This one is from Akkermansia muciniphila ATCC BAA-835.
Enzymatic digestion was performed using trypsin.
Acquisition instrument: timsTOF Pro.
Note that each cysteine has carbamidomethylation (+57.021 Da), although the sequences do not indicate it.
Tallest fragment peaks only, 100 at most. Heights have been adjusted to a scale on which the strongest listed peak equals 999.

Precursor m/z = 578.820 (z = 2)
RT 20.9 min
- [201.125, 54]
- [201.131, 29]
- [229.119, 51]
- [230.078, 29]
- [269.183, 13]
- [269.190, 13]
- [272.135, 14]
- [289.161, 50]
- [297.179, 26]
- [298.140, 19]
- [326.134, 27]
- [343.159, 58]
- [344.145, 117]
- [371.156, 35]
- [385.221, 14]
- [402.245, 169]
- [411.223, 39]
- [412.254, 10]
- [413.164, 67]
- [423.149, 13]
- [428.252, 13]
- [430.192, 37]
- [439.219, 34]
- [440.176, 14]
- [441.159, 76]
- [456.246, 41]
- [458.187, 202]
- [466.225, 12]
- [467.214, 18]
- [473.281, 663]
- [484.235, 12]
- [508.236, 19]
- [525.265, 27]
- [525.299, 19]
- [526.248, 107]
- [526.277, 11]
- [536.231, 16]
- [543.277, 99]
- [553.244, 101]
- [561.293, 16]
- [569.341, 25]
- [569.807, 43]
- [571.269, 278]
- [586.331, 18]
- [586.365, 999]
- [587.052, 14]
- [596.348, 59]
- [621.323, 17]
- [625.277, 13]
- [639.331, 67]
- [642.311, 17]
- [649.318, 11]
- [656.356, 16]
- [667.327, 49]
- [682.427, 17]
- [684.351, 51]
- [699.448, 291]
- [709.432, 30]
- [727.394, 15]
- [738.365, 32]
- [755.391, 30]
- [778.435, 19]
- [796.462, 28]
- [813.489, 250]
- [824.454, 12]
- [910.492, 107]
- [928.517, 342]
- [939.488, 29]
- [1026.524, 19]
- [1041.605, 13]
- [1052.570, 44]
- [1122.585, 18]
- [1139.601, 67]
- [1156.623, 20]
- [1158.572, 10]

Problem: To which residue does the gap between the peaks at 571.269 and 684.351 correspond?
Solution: Between the peaks lies a gap of 113.082, matching leucine or isoleucine (L/I), for which the residue mass is 113.084.

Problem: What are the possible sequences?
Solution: DLDNLLALNR
Est. probability: 0.99

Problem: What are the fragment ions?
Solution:
a2 201.125
b2 229.119
int. DN 230.078
y2-NH3 272.135
y2 289.161
b3-H2O 326.134
int. LDN 343.159
b3 344.145
y3-NH3 385.221
y3 402.245
int. NLLA 412.254
a4 430.192
b4-H2O 440.176
b4-NH3 441.159
y8-NH3++ 456.246
b4 458.187
y4 473.281
a5 543.277
y5-NH3 569.341
prec-H2O++ 569.807
b5 571.269
y5 586.365
a6 656.356
b6-NH3 667.327
y6-NH3 682.427
b6 684.351
y6 699.448
a7 727.394
b7-NH3 738.365
b7 755.391
y7-NH3 796.462
y7 813.489
y8 928.517
y9 1041.605
prec 1156.623

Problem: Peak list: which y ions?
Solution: y2, y3, y4, y5, y6, y7, y8 and y9.

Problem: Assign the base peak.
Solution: The ion observed at m/z 586.365 is y5. It represents the last 5 residues (LALNR), charge 1+.

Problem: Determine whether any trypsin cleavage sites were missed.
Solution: Zero missed sites.